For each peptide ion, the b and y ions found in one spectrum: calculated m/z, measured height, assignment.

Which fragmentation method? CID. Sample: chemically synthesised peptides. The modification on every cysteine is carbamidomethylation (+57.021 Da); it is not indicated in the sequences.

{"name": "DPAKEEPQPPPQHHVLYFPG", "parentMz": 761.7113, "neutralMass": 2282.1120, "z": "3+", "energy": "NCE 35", "peaks": [
  {"mz": 213.087, "intensity": 1, "label": "b2"},
  {"mz": 271.134, "intensity": 3, "label": "b5 2+"},
  {"mz": 284.124, "intensity": 15, "label": "b3"},
  {"mz": 320.160, "intensity": 58, "label": "y3"},
  {"mz": 384.182, "intensity": 7, "label": "b7 2+"},
  {"mz": 412.219, "intensity": 11, "label": "b4"},
  {"mz": 448.211, "intensity": 22, "label": "b8 2+"},
  {"mz": 483.224, "intensity": 11, "label": "y4"},
  {"mz": 485.251, "intensity": 8, "label": "y8 2+"},
  {"mz": 496.738, "intensity": 16, "label": "b9 2+"},
  {"mz": 541.262, "intensity": 15, "label": "b5"},
  {"mz": 545.264, "intensity": 16, "label": "b10 2+"},
  {"mz": 549.280, "intensity": 9, "label": "y9 2+"},
  {"mz": 596.308, "intensity": 22, "label": "y5"},
  {"mz": 646.333, "intensity": 52, "label": "y11 2+"},
  {"mz": 670.304, "intensity": 49, "label": "b6"},
  {"mz": 694.859, "intensity": 303, "label": "y12 2+"},
  {"mz": 695.376, "intensity": 303, "label": "y6"},
  {"mz": 726.349, "intensity": 50, "label": "b13 2+"},
  {"mz": 767.357, "intensity": 6, "label": "b7"},
  {"mz": 794.879, "intensity": 30, "label": "b14 2+"},
  {"mz": 807.415, "intensity": 30, "label": "y14 2+"},
  {"mz": 832.435, "intensity": 12, "label": "y7"},
  {"mz": 844.413, "intensity": 55, "label": "b15 2+"},
  {"mz": 871.936, "intensity": 7, "label": "y15 2+"},
  {"mz": 895.416, "intensity": 106, "label": "b8"},
  {"mz": 900.955, "intensity": 118, "label": "b16 2+"},
  {"mz": 936.457, "intensity": 24, "label": "y16 2+"},
  {"mz": 969.494, "intensity": 10, "label": "y8"},
  {"mz": 982.487, "intensity": 366, "label": "b17 2+"},
  {"mz": 992.468, "intensity": 12, "label": "b9"},
  {"mz": 1000.505, "intensity": 45, "label": "y17 2+"},
  {"mz": 1036.023, "intensity": 12, "label": "y18 2+"},
  {"mz": 1056.021, "intensity": 999, "label": "b18 2+"},
  {"mz": 1084.550, "intensity": 9, "label": "y19 2+"},
  {"mz": 1089.521, "intensity": 3, "label": "b10"},
  {"mz": 1097.553, "intensity": 5, "label": "y9"},
  {"mz": 1104.547, "intensity": 2, "label": "b19 2+"},
  {"mz": 1186.574, "intensity": 2, "label": "b11"},
  {"mz": 1194.605, "intensity": 15, "label": "y10"},
  {"mz": 1291.658, "intensity": 12, "label": "y11"},
  {"mz": 1314.632, "intensity": 1, "label": "b12"},
  {"mz": 1388.711, "intensity": 6, "label": "y12"}
]}

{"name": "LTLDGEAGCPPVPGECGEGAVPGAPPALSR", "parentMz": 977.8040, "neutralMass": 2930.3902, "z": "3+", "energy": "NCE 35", "peaks": [
  {"mz": 320.692, "intensity": 15, "label": "y6 2+"},
  {"mz": 356.211, "intensity": 1, "label": "y7 2+"},
  {"mz": 375.235, "intensity": 5, "label": "y3"},
  {"mz": 433.248, "intensity": 87, "label": "y9 2+"},
  {"mz": 443.250, "intensity": 3, "label": "b4"},
  {"mz": 446.272, "intensity": 2, "label": "y4"},
  {"mz": 482.782, "intensity": 25, "label": "y10 2+"},
  {"mz": 500.271, "intensity": 4, "label": "b5"},
  {"mz": 518.301, "intensity": 6, "label": "y11 2+"},
  {"mz": 543.325, "intensity": 29, "label": "y5"},
  {"mz": 611.333, "intensity": 10, "label": "y13 2+"},
  {"mz": 629.314, "intensity": 14, "label": "b6"},
  {"mz": 639.844, "intensity": 2, "label": "y14 2+"},
  {"mz": 640.378, "intensity": 223, "label": "y6"},
  {"mz": 700.351, "intensity": 13, "label": "b7"},
  {"mz": 711.415, "intensity": 23, "label": "y7"},
  {"mz": 757.373, "intensity": 23, "label": "b8"},
  {"mz": 768.436, "intensity": 48, "label": "y8"},
  {"mz": 861.417, "intensity": 995, "label": "y18 2+"},
  {"mz": 865.489, "intensity": 999, "label": "y9"},
  {"mz": 917.403, "intensity": 311, "label": "b9"},
  {"mz": 959.478, "intensity": 208, "label": "y20 2+"},
  {"mz": 964.557, "intensity": 52, "label": "y10"},
  {"mz": 1008.004, "intensity": 495, "label": "y21 2+"},
  {"mz": 1014.456, "intensity": 15, "label": "b10"},
  {"mz": 1035.595, "intensity": 14, "label": "y11"},
  {"mz": 1088.020, "intensity": 31, "label": "y22 2+"},
  {"mz": 1092.616, "intensity": 8, "label": "y12"},
  {"mz": 1111.509, "intensity": 17, "label": "b11"},
  {"mz": 1116.530, "intensity": 30, "label": "y23 2+"},
  {"mz": 1210.577, "intensity": 761, "label": "b12"},
  {"mz": 1216.570, "intensity": 21, "label": "y25 2+"},
  {"mz": 1221.659, "intensity": 19, "label": "y13"},
  {"mz": 1245.081, "intensity": 7, "label": "y26 2+"},
  {"mz": 1278.680, "intensity": 12, "label": "y14"},
  {"mz": 1307.630, "intensity": 14, "label": "b13"},
  {"mz": 1364.651, "intensity": 4, "label": "b14"},
  {"mz": 1409.660, "intensity": 4, "label": "y29 2+"},
  {"mz": 1438.711, "intensity": 9, "label": "y15"},
  {"mz": 1624.775, "intensity": 5, "label": "y17"},
  {"mz": 1653.725, "intensity": 8, "label": "b16"},
  {"mz": 1721.828, "intensity": 5, "label": "y18"},
  {"mz": 1839.789, "intensity": 6, "label": "b18"},
  {"mz": 1967.847, "intensity": 20, "label": "b20"}
]}

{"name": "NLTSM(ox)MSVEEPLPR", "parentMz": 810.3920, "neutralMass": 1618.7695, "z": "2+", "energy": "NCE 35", "peaks": [
  {"mz": 228.134, "intensity": 7, "label": "b2"},
  {"mz": 272.172, "intensity": 199, "label": "y2"},
  {"mz": 329.182, "intensity": 49, "label": "b3"},
  {"mz": 385.256, "intensity": 25, "label": "y3"},
  {"mz": 416.214, "intensity": 12, "label": "b4"},
  {"mz": 420.235, "intensity": 9, "label": "y7 2+"},
  {"mz": 482.309, "intensity": 999, "label": "y4"},
  {"mz": 529.271, "intensity": 23, "label": "y9 2+"},
  {"mz": 563.249, "intensity": 85, "label": "b5"},
  {"mz": 602.789, "intensity": 31, "label": "y10 2+"},
  {"mz": 611.351, "intensity": 617, "label": "y5"},
  {"mz": 646.305, "intensity": 96, "label": "y11 2+"},
  {"mz": 694.290, "intensity": 177, "label": "b6"},
  {"mz": 696.828, "intensity": 410, "label": "y12 2+"},
  {"mz": 740.394, "intensity": 854, "label": "y6"},
  {"mz": 753.371, "intensity": 158, "label": "y13 2+"},
  {"mz": 781.322, "intensity": 109, "label": "b7"},
  {"mz": 839.462, "intensity": 217, "label": "y7"},
  {"mz": 880.390, "intensity": 203, "label": "b8"},
  {"mz": 926.494, "intensity": 518, "label": "y8"},
  {"mz": 1009.433, "intensity": 296, "label": "b9"},
  {"mz": 1057.535, "intensity": 273, "label": "y9"},
  {"mz": 1138.475, "intensity": 391, "label": "b10"},
  {"mz": 1204.570, "intensity": 177, "label": "y10"},
  {"mz": 1235.528, "intensity": 18, "label": "b11"},
  {"mz": 1291.602, "intensity": 318, "label": "y11"},
  {"mz": 1348.612, "intensity": 333, "label": "b12"},
  {"mz": 1392.650, "intensity": 320, "label": "y12"},
  {"mz": 1445.665, "intensity": 37, "label": "b13"}
]}

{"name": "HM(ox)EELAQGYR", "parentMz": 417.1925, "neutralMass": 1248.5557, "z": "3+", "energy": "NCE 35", "peaks": [
  {"mz": 143.054, "intensity": 2, "label": "b2 2+"},
  {"mz": 169.595, "intensity": 7, "label": "y2 2+"},
  {"mz": 175.119, "intensity": 67, "label": "y1"},
  {"mz": 198.106, "intensity": 6, "label": "y3 2+"},
  {"mz": 207.576, "intensity": 12, "label": "b3 2+"},
  {"mz": 262.135, "intensity": 344, "label": "y4 2+"},
  {"mz": 272.097, "intensity": 35, "label": "b4 2+"},
  {"mz": 285.102, "intensity": 6, "label": "b2"},
  {"mz": 297.653, "intensity": 259, "label": "y5 2+"},
  {"mz": 328.639, "intensity": 213, "label": "b5 2+"},
  {"mz": 338.182, "intensity": 88, "label": "y2"},
  {"mz": 354.195, "intensity": 34, "label": "y6 2+"},
  {"mz": 364.158, "intensity": 938, "label": "b6 2+"},
  {"mz": 395.204, "intensity": 938, "label": "y3"},
  {"mz": 428.187, "intensity": 206, "label": "b7 2+"},
  {"mz": 456.698, "intensity": 118, "label": "b8 2+"},
  {"mz": 483.238, "intensity": 9, "label": "y8 2+"},
  {"mz": 523.262, "intensity": 999, "label": "y4"},
  {"mz": 538.229, "intensity": 29, "label": "b9 2+"},
  {"mz": 543.187, "intensity": 243, "label": "b4"},
  {"mz": 556.756, "intensity": 9, "label": "y9 2+"},
  {"mz": 594.299, "intensity": 198, "label": "y5"},
  {"mz": 656.271, "intensity": 741, "label": "b5"},
  {"mz": 707.383, "intensity": 19, "label": "y6"},
  {"mz": 727.308, "intensity": 252, "label": "b6"},
  {"mz": 912.388, "intensity": 2, "label": "b8"}
]}